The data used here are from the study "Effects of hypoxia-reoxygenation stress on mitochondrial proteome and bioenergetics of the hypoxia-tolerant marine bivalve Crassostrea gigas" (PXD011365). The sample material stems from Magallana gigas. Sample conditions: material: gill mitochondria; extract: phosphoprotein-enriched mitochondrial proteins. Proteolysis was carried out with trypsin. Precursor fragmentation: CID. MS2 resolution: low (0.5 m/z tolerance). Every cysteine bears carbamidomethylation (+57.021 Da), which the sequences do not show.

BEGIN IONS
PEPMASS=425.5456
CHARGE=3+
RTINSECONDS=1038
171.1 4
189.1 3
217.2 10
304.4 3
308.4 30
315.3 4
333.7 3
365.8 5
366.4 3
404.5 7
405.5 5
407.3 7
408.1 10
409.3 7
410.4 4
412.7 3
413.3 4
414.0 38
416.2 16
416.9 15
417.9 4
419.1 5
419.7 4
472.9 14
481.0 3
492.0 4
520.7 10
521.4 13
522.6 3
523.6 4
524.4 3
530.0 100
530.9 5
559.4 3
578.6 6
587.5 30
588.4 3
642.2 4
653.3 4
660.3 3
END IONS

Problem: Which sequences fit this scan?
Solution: TDNTLDGKDAPK [secure]

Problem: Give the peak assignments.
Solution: 189.1 -> a2, 217.2 -> b2, 308.4 -> y6++, 315.3 -> y3, 365.8 -> y7++, 472.9 -> y9++, 530.0 -> y10++, 587.5 -> y11++, 660.3 -> b6